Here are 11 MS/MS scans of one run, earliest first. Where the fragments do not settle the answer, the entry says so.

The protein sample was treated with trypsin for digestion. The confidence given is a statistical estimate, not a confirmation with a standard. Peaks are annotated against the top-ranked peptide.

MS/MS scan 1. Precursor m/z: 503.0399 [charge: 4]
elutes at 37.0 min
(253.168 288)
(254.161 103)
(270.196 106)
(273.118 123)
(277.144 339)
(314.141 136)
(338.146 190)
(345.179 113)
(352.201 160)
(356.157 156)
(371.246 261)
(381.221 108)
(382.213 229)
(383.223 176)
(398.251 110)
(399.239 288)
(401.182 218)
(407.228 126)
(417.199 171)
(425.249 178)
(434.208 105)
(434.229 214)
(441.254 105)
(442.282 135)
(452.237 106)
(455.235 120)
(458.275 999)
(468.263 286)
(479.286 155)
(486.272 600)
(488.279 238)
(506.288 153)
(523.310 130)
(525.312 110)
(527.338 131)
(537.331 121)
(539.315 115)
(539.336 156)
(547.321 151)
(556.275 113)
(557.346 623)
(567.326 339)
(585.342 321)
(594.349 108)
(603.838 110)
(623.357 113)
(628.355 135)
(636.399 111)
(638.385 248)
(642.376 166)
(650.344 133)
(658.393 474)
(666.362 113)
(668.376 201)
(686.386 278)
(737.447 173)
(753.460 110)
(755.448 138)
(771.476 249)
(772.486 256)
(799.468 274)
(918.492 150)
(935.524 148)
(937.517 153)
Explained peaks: 270.196 (b2), 399.239 (b3), 486.272 (b4), 585.342 (b5), 686.386 (b6), 799.468 (b7), 253.168 (b2-NH3), 382.213 (b3-NH3), 468.263 (b4-H2O), 567.326 (b5-H2O), 668.376 (b6-H2O), 371.246 (a3), 458.275 (a4), 557.346 (a5), 658.393 (a6), 771.476 (a7), 352.201 (internal-TIH)
First choice: IRESVTIHRGTVQGGGLTK [strong]
Share of listed intensity explained: 46% | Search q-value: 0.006 | Observed mass: 2008.130 Da | Stretches of unproven order: I1-R2, H8-K19

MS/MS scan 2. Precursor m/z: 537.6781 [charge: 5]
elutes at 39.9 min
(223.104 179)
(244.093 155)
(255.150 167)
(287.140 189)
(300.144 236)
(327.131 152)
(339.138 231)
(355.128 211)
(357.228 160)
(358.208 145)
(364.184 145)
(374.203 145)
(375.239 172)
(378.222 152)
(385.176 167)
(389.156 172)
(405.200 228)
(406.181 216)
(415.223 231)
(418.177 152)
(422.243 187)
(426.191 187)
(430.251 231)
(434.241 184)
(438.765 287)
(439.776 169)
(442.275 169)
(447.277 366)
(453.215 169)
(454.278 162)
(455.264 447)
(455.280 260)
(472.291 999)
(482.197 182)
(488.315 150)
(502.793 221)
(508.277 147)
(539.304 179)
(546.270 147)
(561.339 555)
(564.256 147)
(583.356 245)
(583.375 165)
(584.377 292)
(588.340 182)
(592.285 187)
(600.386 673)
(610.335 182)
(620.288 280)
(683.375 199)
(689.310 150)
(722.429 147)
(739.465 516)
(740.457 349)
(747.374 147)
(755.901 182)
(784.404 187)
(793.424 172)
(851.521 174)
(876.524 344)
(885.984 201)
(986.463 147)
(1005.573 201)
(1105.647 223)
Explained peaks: 375.239 (y3), 472.291 (y4), 600.386 (y5), 447.277 (y7 2+), 561.339 (y9 2+), 415.223 (b4), 357.228 (y3-H2O), 358.208 (y3-NH3), 454.278 (y4-H2O), 455.264 (y4-NH3), 583.356 (y5-NH3), 739.465 (y6-NH3), 876.524 (y7-NH3), 438.765 (y7-NH3 2+), 1005.573 (y8-NH3), 502.793 (y8-H2O 2+), 610.335 (y10-NH3 2+), 755.901 (y12-NH3 2+), 784.404 (y13-NH3 2+), 244.093 (internal-QD)
First choice: VVESSSYYGKGYQDVEHRKPSIR [strong]
Share of listed intensity explained: 44% | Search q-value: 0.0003 | Observed mass: 2683.354 Da | Stretches of unproven order: V1-S4, S5-D14, V15-E16, H17-R18, S21-R23

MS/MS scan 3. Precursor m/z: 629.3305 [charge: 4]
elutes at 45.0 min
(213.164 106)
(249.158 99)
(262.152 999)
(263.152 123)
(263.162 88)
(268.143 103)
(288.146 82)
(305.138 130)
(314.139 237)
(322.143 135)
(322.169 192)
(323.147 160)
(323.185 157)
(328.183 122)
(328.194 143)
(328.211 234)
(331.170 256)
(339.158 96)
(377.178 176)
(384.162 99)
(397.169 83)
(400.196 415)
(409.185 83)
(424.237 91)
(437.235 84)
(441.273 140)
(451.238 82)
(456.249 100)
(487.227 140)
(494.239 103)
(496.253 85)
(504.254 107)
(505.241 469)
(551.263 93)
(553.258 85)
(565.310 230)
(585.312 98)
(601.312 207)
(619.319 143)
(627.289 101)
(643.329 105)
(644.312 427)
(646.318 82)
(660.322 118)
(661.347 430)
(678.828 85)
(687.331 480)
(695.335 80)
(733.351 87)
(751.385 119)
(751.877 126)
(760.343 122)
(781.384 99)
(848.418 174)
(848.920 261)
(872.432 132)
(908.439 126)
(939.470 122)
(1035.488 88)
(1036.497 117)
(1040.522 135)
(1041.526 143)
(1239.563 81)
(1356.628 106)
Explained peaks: 262.152 (y2), 377.178 (y3), 661.347 (y5), 331.170 (y5 2+), 687.331 (y11 2+), 751.385 (y12 2+), 848.418 (y14 2+), 441.273 (b4), 643.329 (y5-H2O), 644.312 (y5-NH3), 322.169 (y5-H2O 2+), 872.432 (y7-NH3), 1035.488 (y8-NH3), 1356.628 (y11-NH3), 678.828 (y11-NH3 2+), 908.439 (y15-NH3 2+), 322.143 (internal-TGY), 323.147 (internal-QHG), 323.185 (internal-GHK), 400.196 (internal-DQR), 456.249 (internal-VDIQ), 487.227 (internal-QRDS), 494.239 (internal-DIQH), 848.920 (y14 2+ isotope)
First choice: LLVDIQHGHKTGYYLDQRDSR [strong]
Share of listed intensity explained: 52% | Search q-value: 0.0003 | Observed mass: 2513.293 Da | Stretches of unproven order: L1-D4, I5-H7, G8-H9, T11-D16, Q17-R18, S20-R21

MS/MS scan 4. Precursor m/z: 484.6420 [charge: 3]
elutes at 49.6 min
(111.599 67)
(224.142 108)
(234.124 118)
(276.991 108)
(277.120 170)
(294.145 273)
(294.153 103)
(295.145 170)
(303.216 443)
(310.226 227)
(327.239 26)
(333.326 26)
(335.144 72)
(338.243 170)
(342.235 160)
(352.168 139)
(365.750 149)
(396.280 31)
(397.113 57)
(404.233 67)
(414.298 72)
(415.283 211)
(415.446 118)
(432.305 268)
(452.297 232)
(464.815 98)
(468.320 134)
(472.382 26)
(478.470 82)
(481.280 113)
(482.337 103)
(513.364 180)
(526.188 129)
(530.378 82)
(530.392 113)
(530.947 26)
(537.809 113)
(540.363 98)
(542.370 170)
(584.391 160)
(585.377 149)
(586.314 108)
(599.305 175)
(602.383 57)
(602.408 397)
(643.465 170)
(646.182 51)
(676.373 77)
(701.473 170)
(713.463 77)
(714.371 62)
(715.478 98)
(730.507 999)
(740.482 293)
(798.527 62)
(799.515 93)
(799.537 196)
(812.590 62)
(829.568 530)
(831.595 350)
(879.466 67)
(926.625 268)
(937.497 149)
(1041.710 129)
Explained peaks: 303.216 (y2), 530.378 (y4), 643.465 (y5), 730.507 (y6), 365.750 (y6 2+), 829.568 (y7), 415.283 (y7 2+), 926.625 (y8), 513.364 (y4-NH3), 713.463 (y6-NH3)
First choice: GNQLLPVSLVKRK [strong]
Share of listed intensity explained: 31% | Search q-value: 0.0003 | Observed mass: 1450.904 Da | Stretches of unproven order: G1-L5, V10-K11, R12-K13

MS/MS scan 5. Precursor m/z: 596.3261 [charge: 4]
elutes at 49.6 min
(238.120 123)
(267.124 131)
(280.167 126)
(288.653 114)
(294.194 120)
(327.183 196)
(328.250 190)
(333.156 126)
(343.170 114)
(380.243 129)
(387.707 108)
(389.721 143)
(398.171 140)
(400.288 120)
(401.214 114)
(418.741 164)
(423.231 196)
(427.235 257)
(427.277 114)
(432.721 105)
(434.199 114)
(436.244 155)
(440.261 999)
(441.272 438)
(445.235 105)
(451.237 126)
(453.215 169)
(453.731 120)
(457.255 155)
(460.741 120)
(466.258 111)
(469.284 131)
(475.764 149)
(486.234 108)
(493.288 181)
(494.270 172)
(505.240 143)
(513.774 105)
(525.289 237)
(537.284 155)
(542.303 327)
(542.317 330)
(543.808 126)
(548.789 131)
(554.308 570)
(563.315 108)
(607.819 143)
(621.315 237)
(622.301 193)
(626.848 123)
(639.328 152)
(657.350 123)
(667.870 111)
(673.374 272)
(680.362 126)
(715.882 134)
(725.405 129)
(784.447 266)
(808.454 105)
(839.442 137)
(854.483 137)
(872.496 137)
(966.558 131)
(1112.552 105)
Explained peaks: 440.261 (y4), 554.308 (y5), 839.442 (y8), 427.277 (b4), 542.303 (b5), 784.447 (b7), 436.244 (b8 2+), 715.882 (b13 2+), 423.231 (y4-NH3), 537.284 (y5-NH3), 639.328 (b6-NH3), 427.235 (b8-H2O 2+), 966.558 (b9-H2O), 328.250 (a3), 333.156 (internal-GQF)
First choice: KRAADNKSLGQFNLDGINPAPR [strong]
Share of listed intensity explained: 35% | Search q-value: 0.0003 | Observed mass: 2381.275 Da | Stretches of unproven order: K1-A4, N6-K7, L9-N13, D15-I17, P19-R22

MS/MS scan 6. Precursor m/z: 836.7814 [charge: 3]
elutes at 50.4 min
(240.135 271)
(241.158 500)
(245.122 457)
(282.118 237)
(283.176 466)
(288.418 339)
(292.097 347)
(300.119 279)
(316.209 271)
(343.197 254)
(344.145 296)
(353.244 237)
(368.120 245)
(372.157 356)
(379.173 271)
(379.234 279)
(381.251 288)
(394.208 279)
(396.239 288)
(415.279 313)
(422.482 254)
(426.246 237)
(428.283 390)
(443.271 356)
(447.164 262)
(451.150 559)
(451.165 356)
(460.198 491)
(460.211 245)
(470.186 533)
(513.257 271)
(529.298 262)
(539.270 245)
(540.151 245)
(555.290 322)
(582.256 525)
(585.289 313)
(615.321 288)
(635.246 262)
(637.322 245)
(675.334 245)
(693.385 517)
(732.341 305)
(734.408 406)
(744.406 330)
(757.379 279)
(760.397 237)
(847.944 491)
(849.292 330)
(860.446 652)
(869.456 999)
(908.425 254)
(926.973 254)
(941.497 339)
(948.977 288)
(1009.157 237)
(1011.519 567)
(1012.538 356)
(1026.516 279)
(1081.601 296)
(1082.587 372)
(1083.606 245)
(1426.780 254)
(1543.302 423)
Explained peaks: 860.446 (y7), 869.456 (y16 2+), 926.973 (y17 2+), 245.122 (y2-NH3), 615.321 (y5-H2O), 1011.519 (y9-NH3), 734.408 (y14-H2O 2+), 240.135 (b3-H2O), 675.334 (b14-H2O 2+)
First choice: VGTLAITDHDTTAAIAPAREEISR [weak]
Observed mass: 2507.322 Da

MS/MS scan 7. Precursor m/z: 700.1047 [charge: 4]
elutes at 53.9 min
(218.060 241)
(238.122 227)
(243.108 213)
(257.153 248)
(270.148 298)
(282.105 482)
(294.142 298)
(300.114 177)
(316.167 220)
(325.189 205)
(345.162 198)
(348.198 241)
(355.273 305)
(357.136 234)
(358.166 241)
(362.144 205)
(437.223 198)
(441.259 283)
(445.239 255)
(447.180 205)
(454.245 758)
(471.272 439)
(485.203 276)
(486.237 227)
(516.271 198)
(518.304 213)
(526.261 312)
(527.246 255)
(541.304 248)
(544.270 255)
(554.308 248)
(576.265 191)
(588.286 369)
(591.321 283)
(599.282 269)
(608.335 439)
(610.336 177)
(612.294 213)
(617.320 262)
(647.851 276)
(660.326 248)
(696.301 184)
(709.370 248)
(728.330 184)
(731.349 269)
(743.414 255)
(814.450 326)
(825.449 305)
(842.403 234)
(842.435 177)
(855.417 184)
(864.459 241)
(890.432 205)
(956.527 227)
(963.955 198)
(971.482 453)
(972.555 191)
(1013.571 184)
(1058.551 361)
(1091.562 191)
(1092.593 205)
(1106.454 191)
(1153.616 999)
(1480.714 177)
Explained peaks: 471.272 (y4), 608.335 (y5), 1153.616 (y10), 544.270 (b5), 842.435 (b8), 971.482 (b9), 486.237 (b9 2+), 454.245 (y4-NH3), 526.261 (b5-H2O), 527.246 (b5-NH3), 516.271 (a5), 270.148 (internal-PTA), 441.259 (internal-RVAN)
First choice: AGC(+57.02)RVANLEFNQFHPTALYHPQAR [strong]
Share of listed intensity explained: 29% | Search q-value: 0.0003 | Observed mass: 2796.390 Da | Stretches of unproven order: A1-V5, A6-L8, F10-H14, P15-Y19, P21-R24

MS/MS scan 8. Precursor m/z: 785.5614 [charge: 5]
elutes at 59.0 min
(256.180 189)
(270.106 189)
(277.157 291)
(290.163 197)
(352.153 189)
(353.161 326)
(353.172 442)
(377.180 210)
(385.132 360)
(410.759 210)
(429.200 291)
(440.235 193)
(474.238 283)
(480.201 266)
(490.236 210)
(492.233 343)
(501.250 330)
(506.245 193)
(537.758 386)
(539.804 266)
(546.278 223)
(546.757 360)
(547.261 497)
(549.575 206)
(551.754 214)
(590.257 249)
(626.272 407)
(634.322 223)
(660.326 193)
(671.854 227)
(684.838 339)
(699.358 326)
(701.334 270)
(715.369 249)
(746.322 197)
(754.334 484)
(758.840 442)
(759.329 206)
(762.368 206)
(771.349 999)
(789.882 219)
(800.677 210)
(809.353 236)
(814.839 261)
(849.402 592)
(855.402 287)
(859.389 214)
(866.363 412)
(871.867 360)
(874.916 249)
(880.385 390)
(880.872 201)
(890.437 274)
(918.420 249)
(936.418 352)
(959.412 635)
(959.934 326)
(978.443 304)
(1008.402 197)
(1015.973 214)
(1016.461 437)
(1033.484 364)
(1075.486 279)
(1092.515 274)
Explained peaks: 1092.515 (y9), 546.757 (y9 2+), 684.838 (y11 2+), 660.326 (y16 3+), 353.161 (b4), 771.349 (b7), 918.420 (b8), 701.334 (b12 2+), 758.840 (b13 2+), 880.385 (b15 2+), 546.278 (y4-NH3), 762.368 (y6-NH3), 849.402 (y7-NH3), 978.443 (y8-NH3), 1075.486 (y9-NH3), 537.758 (y9-H2O 2+), 492.233 (b5-NH3), 754.334 (b7-NH3), 377.180 (b7-H2O 2+), 814.839 (b14-NH3 2+), 871.867 (b15-NH3 2+), 890.437 (a8), 385.132 (internal-C(+57.02)HS), 501.250 (internal-HSLY)
First choice: GAHSRFDFPDRDDENWLC(+57.02)HSLYLPESESMTRR [strong]
Share of listed intensity explained: 44% | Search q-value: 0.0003 | Observed mass: 3922.771 Da | Stretches of unproven order: G1-S4, R5-D7, P9-D12, E14-N15, L17-L21, Y22-L23, P24-R32

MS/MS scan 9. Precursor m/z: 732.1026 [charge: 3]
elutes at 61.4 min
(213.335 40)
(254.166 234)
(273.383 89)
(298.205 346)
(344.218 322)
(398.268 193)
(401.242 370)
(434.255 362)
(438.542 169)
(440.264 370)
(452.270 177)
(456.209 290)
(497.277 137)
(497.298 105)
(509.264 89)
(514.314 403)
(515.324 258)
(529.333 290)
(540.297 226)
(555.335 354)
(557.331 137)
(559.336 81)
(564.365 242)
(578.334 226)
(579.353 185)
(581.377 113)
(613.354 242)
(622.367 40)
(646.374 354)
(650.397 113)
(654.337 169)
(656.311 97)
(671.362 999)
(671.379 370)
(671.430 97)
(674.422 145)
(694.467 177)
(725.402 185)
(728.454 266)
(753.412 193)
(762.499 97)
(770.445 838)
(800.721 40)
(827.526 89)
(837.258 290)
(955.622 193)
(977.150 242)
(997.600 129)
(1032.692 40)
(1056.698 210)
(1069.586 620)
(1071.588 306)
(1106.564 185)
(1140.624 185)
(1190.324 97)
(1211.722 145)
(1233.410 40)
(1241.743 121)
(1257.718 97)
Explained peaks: 514.314 (y5), 728.454 (y7), 827.526 (y8), 955.622 (y9), 401.242 (b3), 557.331 (b5), 671.362 (b6), 770.445 (b7), 1069.586 (b10), 1140.624 (b11), 440.264 (y4-NH3), 497.277 (y5-NH3), 540.297 (b5-NH3), 654.337 (b6-NH3), 753.412 (b7-NH3), 725.402 (b14-NH3 2+), 529.333 (a5)
First choice: MLRGVNVLADAVKVTLGPKGR [strong]
Share of listed intensity explained: 43% | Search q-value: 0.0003 | Observed mass: 2193.286 Da | Stretches of unproven order: M1-R3, G4-V5, L8-D10, T15-L16, G17-R21

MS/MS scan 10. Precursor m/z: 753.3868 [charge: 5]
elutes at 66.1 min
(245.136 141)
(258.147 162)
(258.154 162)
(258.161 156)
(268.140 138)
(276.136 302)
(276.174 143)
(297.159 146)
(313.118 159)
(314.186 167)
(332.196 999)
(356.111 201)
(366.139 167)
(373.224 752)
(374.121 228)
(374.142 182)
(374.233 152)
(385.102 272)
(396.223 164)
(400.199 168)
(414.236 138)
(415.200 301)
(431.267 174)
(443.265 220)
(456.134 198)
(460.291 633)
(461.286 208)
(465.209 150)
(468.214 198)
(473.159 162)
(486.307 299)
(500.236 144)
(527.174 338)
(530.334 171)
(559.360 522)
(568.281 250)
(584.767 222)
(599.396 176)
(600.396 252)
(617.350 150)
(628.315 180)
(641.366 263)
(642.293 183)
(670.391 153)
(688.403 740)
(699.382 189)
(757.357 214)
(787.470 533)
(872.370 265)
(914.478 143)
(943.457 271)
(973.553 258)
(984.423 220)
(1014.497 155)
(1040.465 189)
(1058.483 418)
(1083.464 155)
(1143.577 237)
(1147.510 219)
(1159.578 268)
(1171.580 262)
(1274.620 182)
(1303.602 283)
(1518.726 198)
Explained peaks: 332.196 (y3), 460.291 (y4), 559.360 (y5), 688.403 (y6), 787.470 (y7), 973.553 (y8), 276.136 (b2), 1147.510 (b9), 258.147 (y2-NH3), 314.186 (y3-H2O), 443.265 (y4-NH3), 670.391 (y6-H2O), 356.111 (internal-DEE-H2O), 373.224 (internal-PFK), 374.121 (internal-DEE), 400.199 (internal-QRD), 414.236 (internal-EVKG), 415.200 (internal-WVE), 599.396 (internal-PFKII)
First choice: FQDEEVQRDVSIMPFKIIAADNGDAWVEVKGQK [strong]
Share of listed intensity explained: 43% | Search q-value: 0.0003 | Observed mass: 3761.898 Da | Stretches of unproven order: F1-Q2, D3-D9, V10-A25, G31-K33

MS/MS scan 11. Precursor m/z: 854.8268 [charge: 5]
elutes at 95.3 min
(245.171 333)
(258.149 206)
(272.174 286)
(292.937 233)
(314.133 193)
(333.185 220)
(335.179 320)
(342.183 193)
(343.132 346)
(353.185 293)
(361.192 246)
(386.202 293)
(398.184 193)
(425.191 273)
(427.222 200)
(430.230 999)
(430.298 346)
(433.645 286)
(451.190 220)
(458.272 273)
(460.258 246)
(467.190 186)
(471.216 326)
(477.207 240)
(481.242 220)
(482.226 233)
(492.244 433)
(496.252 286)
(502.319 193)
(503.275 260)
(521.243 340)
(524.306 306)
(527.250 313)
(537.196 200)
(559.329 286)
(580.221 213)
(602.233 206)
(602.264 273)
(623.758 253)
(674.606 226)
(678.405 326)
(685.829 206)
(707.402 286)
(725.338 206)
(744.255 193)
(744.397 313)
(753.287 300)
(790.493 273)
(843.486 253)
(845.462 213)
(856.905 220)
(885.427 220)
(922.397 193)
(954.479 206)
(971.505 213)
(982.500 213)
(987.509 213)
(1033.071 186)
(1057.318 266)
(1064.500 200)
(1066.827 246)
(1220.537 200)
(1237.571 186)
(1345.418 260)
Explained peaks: 430.230 (y4), 361.192 (b3), 460.258 (b4), 559.329 (b5), 258.149 (y2-H2O), 527.250 (y5-NH3)
First choice: MKTVVFAYHDMGC(+57.02)LGIEALLAAGYEISAIFTHTDNPGEK [weak]
Observed mass: 4269.098 Da